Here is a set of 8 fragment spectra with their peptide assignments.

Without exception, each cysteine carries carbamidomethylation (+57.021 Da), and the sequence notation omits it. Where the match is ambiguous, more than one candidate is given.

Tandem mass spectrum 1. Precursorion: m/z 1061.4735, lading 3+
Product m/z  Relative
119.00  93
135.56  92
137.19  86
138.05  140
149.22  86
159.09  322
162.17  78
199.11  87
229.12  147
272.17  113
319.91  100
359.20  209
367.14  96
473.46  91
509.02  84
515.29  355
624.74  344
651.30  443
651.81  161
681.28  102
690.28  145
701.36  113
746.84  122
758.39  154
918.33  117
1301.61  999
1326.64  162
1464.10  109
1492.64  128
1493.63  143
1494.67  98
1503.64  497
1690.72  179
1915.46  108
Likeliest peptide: QEVPHDGPMCDLLWSDPEDTTGWGVSPR isolated at M+1
Confidence: 90%
Competing matches: none in contention
Protein: Serine/threonine-protein phosphatase 4 catalytic subunit (PPP4C, P60510)
Observed mass: 3181.399 Da (M+1 peak)
Order not fixed by the main ion series: Q1-L12, S15-D16, P17-T21, G24-V25, P27-R28
Peak labels:
272.17,y2
359.20,y3
515.29,y5
701.36,y6
758.39,y7
1301.61,y12
651.30,y12++
1503.64,y14
690.28,b12++
1492.64,b13
746.84,b13++
624.74,b11-H2O++
681.28,b12-H2O++
229.12,internal-EV
159.09,imm. W
1493.63,b13 M+1

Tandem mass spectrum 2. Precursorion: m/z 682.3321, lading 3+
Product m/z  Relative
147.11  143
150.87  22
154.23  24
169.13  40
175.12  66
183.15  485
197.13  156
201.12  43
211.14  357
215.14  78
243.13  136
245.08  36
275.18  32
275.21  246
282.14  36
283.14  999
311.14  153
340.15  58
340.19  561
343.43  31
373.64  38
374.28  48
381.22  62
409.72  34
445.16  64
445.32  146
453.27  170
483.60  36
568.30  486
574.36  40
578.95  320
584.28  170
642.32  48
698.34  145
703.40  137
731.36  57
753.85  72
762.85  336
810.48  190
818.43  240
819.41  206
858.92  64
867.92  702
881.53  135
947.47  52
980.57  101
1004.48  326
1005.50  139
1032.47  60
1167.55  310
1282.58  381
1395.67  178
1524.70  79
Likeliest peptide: FYPLEIDYGQ(deam)DEEAVKK
Confidence: 99%
Competing matches: none in contention
Protein: Poly [ADP-ribose] polymerase 1 (PARP1, P09874)
Observed mass: 2043.974 Da
Order not fixed by the main ion series: F1-Y2
Peak labels:
147.11,y1
275.21,y2
374.28,y3
445.32,y4
574.36,y5
703.40,y6
818.43,y7
409.72,y7++
947.47,y8
1004.48,y9
1167.55,y10
584.28,y10++
1282.58,y11
1395.67,y12
698.34,y12++
1524.70,y13
762.85,y13++
819.41,y14++
867.92,y15++
578.95,y15+++
311.14,b2
753.85,y13-H2O++
858.92,y15-H2O++
283.14,a2
183.15,internal-PL-CO
211.14,internal-PL
215.14,internal-LE-CO
243.13,internal-LE
245.08,internal-Q(deam)D
340.19,internal-PLE
445.16,internal-DEEA
453.27,internal-PLEI
568.30,internal-PLEID
731.36,internal-PLEIDY

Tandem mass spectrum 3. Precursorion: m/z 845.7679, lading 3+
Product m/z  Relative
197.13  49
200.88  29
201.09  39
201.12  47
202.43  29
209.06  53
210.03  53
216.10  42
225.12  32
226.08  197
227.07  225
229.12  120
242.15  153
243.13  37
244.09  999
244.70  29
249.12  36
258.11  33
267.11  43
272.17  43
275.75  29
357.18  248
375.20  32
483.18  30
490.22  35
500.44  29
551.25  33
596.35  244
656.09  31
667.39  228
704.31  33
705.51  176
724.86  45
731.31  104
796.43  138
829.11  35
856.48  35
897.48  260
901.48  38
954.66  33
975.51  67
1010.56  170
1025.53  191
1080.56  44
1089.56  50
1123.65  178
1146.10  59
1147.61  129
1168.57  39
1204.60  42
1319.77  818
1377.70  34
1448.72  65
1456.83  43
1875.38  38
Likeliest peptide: DQLQTFSEEHPVLLTEAPLNPR isolated at M+1
Confidence: 90%
Competing matches: none in contention
Protein: Alpha-centractin (ACTR1A, P61163)
Observed mass: 2534.282 Da (M+1 peak)
Order not fixed by the main ion series: D1-Q2, T5-F6, S7-E9, P11-V12, P18-N20, P21-R22
Peak labels:
272.17,y2
596.35,y5
667.39,y6
796.43,y7
897.48,y8
1010.56,y9
1123.65,y10
1319.77,y12
1456.83,y13
901.48,y16++
1025.53,y18++
1089.56,y19++
1146.10,y20++
244.09,b2
357.18,b3
1080.56,y19-H2O++
226.08,b2-H2O
227.07,b2-NH3
216.10,a2
197.13,internal-PV
201.09,internal-EA
242.15,internal-QL
249.12,internal-TF
267.11,internal-EH
483.18,internal-SEEH

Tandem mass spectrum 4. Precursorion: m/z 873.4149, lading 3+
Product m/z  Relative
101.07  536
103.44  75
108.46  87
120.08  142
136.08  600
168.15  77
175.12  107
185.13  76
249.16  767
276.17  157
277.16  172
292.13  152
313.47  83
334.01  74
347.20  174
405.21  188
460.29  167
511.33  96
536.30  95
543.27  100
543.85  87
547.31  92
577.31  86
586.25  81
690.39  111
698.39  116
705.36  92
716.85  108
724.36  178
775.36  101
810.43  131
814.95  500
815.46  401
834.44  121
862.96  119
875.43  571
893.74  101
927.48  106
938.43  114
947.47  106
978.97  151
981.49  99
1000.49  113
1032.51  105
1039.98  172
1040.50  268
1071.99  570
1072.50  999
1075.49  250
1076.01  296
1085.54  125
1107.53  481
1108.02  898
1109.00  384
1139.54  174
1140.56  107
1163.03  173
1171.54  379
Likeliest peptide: LYQAGEGRLGTDESCFNM(ox)ILATR
Confidence: 90%
Competing matches: none in contention
Protein: Annexin A7 (ANXA7, P20073)
Observed mass: 2617.223 Da
Order not fixed by the main ion series: L1-Y2, G5-E6, G7-R8, L9-F16, N17-I19
Peak labels:
175.12,y1
276.17,y2
347.20,y3
460.29,y4
834.44,y7
978.97,y17++
1071.99,y19++
1107.53,y20++
1171.54,y21++
277.16,b2
405.21,b3
875.43,b8
1163.03,b21-H2O++
249.16,a2
101.07,imm. Q
120.08,imm. F
136.08,imm. Y
1072.50,y19++ M+1

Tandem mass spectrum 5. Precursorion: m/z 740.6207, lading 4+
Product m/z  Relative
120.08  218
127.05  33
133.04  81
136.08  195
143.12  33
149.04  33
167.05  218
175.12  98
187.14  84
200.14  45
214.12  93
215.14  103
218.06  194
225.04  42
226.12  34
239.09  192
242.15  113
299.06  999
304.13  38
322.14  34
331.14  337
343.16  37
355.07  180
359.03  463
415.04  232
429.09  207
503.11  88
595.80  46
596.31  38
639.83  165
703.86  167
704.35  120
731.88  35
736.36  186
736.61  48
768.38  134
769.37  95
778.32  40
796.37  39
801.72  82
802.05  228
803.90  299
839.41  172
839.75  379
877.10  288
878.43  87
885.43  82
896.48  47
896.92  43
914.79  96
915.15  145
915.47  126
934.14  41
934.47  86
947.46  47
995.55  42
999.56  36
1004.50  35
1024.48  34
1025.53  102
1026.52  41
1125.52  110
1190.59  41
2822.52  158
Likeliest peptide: CGLLLDRTNFYAEQGGQASDRGYLVR
Confidence: 90%
Competing matches: none in contention
Protein: Alanine--tRNA ligase, mitochondrial (AARS2, Q5JTZ9)
Observed mass: 2958.454 Da
Order not fixed by the main ion series: C1-G2, D6-F10, G15-V25
Peak labels:
175.12,y1
639.83,y12++
703.86,y13++
768.38,y14++
803.90,y15++
885.43,y16++
801.72,y21+++
839.41,y22+++
877.10,y23+++
914.79,y24+++
218.06,b2
331.14,b3
1190.59,b10
595.80,b10++
1025.53,b9-H2O
1026.52,b9-NH3
704.35,b12-NH3++
133.04,a1
736.36,precursor-NH3++++
120.08,imm. F
136.08,imm. Y
736.61,precursor-NH3++++ M+1
802.05,y21+++ M+1
839.75,y22+++ M+1

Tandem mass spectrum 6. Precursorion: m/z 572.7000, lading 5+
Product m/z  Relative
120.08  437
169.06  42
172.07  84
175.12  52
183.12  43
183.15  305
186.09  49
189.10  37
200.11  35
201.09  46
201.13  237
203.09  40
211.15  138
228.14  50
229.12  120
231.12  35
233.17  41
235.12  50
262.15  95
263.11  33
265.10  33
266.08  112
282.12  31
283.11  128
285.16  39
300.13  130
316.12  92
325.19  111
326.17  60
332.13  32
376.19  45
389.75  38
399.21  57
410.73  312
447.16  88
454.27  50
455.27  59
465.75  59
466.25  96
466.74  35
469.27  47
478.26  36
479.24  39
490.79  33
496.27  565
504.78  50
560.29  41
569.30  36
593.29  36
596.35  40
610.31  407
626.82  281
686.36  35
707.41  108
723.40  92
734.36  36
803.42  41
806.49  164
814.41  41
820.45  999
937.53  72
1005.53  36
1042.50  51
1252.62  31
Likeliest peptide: PIDKGPVVMAEDFLDINGQPINPHSR
Confidence: 99%
Competing matches: none in contention
Protein: V-type proton ATPase subunit B, kidney isoform (ATP6V1B1, P15313)
Observed mass: 2858.464 Da
Order not fixed by the main ion series: P1-I2, G5-V7, F13-D15, G18-Q19
Peak labels:
175.12,y1
262.15,y2
399.21,y3
200.11,y3++
496.27,y4
610.31,y5
723.40,y6
820.45,y7
410.73,y7++
1005.53,y9
560.29,y10++
211.15,b2
326.17,b3
454.27,b4
707.41,b7
806.49,b8
937.53,b9
469.27,b9++
504.78,b10++
569.30,b11++
626.82,b12++
814.41,b15++
478.26,y4-H2O
479.24,y4-NH3
593.29,y5-NH3
803.42,y7-NH3
465.75,y8-H2O++
466.25,y8-NH3++
183.15,a2
172.07,internal-NG
186.09,internal-GQ
201.09,internal-AE
201.13,internal-ID-CO
203.09,internal-MA
228.14,internal-IN
229.12,internal-ID
231.12,internal-VM
235.12,internal-PH
263.11,internal-DF
285.16,internal-ING
300.13,internal-NGQ
316.12,internal-AED
325.19,internal-PIN
332.13,internal-MAE
376.19,internal-DFL
447.16,internal-MAED
120.08,imm. F

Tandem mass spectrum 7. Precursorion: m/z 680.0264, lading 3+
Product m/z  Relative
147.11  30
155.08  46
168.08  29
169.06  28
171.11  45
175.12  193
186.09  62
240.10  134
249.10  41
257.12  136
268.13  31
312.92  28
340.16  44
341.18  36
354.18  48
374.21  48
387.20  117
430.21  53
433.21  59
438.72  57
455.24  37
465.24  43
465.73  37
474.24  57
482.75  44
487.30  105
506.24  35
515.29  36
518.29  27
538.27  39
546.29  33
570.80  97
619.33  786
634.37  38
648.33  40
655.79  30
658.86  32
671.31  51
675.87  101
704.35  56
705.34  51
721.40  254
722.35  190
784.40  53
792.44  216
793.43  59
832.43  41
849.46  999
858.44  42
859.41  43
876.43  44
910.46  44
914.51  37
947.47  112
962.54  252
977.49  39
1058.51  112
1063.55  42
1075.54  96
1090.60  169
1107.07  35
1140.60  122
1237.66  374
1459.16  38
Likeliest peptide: QHLGATGGPGAQLGASFLQAR isolated at M+1
Confidence: 90%
Competing matches: none in contention
Protein: Ceroid-lipofuscinosis neuronal protein 6 (CLN6, Q9NWW5)
Observed mass: 2037.057 Da (M+1 peak)
Order not fixed by the main ion series: Q1-G8, P9-G10, Q19-A20
Peak labels:
175.12,y1
374.21,y3
487.30,y4
634.37,y5
721.40,y6
792.44,y7
849.46,y8
962.54,y9
1090.60,y10
722.35,b8
876.43,b10
438.72,b10++
947.47,b11
474.24,b11++
1075.54,b12
538.27,b12++
832.43,b18++
249.10,b2-NH3
704.35,b8-H2O
705.34,b8-NH3
859.41,b10-NH3
465.73,b11-NH3++
1058.51,b12-NH3
155.08,internal-GP
171.11,internal-LG
257.12,internal-GAQ
354.18,internal-PGAQ

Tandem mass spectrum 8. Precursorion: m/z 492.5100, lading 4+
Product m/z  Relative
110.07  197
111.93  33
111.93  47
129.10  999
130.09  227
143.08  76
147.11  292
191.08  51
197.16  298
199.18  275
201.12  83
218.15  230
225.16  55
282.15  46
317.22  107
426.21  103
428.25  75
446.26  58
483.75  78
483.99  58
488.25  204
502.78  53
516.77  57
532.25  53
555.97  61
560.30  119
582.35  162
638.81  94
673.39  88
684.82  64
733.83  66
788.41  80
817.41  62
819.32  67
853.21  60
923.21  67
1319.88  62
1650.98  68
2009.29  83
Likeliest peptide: KIIKDGEQHEDLNEVAK isolated at M+1
Confidence: 90%
Competing matches: none in contention
Protein: Apoptosis-inducing factor 1, mitochondrial (AIFM1, O95831)
Observed mass: 1966.011 Da (M+1 peak)
Order not fixed by the main ion series: K1-D5, G6-E10
Peak labels:
147.11,y1
218.15,y2
317.22,y3
446.26,y4
560.30,y5
673.39,y6
788.41,y7
684.82,y12++
129.10,y1-H2O
130.09,y1-NH3
201.12,y2-NH3
428.25,y4-H2O
733.83,y13-NH3++
225.16,b2-NH3
516.77,b9-NH3++
638.81,b11-NH3++
110.07,imm. H

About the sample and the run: In terms of species, the sample is from Homo sapiens. Protease used: trypsin. Fragmented using HCD.